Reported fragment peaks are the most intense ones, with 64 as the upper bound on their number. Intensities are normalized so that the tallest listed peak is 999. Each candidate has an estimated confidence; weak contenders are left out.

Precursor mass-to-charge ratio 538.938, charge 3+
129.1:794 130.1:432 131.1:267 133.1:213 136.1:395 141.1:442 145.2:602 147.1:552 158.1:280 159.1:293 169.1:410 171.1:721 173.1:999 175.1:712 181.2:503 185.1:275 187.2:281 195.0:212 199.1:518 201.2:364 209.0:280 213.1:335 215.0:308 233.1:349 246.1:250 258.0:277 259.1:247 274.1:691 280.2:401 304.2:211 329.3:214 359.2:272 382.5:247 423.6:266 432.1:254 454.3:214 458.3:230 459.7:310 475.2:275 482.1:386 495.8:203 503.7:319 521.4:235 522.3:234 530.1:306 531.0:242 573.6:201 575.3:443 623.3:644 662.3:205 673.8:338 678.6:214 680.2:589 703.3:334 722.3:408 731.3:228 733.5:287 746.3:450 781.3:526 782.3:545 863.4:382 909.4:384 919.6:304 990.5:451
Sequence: ATPTVGVAHTSTSTER (prob. 99%)
Mods: none | Monoisotopic mass: 1613.8009 Da | Bond coverage: 9 of 15 | From protein: RRM domain-containing protein (AB1Y20_012719, A0AB34ILL4) | Location: 457-472 | Taxon: Prymnesium parvum | Precursor neutral mass: 1613.792 Da
What each peak is:
mz,ion
173.1,b2+
175.1,y1+
623.3,y12++
145.2,a2+
680.2,y6+
781.3,y7+
722.3,y14++
673.8,y13++
459.7,y8++
158.1,y1-NH3+
475.2,y4-NH3+
304.2,y2+
662.3,y6-H2O+
573.6,y11++

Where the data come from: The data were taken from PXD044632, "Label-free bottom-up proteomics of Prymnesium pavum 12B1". The biological material was derived from Prymnesium parvum. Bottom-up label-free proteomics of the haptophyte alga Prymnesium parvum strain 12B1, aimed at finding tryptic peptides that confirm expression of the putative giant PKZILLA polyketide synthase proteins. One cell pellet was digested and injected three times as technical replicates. Recorded for this sample: strain: 12B1; material: lyophilized cell pellet; extract: tryptic peptides (urea/SDS lysate). For digestion, trypsin was used. Peptides were fragmented with HCD and the spectra were recorded on Orbitrap Fusion. Fragment masses are of low resolution, good to about 0.5 m/z.